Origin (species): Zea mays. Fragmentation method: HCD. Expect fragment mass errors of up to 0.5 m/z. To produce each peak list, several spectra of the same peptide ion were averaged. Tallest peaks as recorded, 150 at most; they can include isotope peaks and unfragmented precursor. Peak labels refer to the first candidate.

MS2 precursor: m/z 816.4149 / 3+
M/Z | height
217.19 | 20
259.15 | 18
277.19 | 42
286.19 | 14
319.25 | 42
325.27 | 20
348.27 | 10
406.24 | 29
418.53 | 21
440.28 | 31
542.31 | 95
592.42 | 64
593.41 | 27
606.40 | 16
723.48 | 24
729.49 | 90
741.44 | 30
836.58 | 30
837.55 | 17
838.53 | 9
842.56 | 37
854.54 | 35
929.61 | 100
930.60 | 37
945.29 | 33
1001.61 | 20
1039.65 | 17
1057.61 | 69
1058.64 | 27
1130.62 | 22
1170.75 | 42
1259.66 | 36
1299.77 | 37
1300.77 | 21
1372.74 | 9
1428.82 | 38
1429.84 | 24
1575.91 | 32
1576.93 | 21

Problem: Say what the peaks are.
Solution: 319.25 y3+ +ATK, 418.53 y4+ +V, 592.42 y6+ +SS, 729.49 y7+ +H, 842.56 y8+ +L, 929.61 y9+ +S, 1057.61 y10+ +Q, 1170.75 y11+ +L, 1299.77 y12+ +E, 1428.82 y13+ +E, 1575.91 y14+ +F, 945.29 y17++ +LSL, 1039.65 y10-H2O+, 325.27 b3-H2O+, 440.28 b4-H2O+, 542.31 b5-NH3+, 854.54 b8-H2O+, 1001.61 b9-H2O+, 1130.62 b10-H2O+, 1259.66 b11-H2O+, 1372.74 b12-H2O+, 593.41 y6+ isotope, 930.60 y9+ isotope, 1058.64 y10+ isotope, 1300.77 y12+ isotope, 1429.84 y13+ isotope, 1576.93 y14+ isotope

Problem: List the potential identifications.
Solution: QVDDTLSLFEELQSLHSSVATK, 0.99

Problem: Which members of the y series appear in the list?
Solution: y3, y4, y6, y7, y8, y9, y10, y11, y12, y13, y14 and y17.

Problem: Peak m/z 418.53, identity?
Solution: Peak m/z 418.53 -> y4+: the last 4 residues (VATK), charge 1+.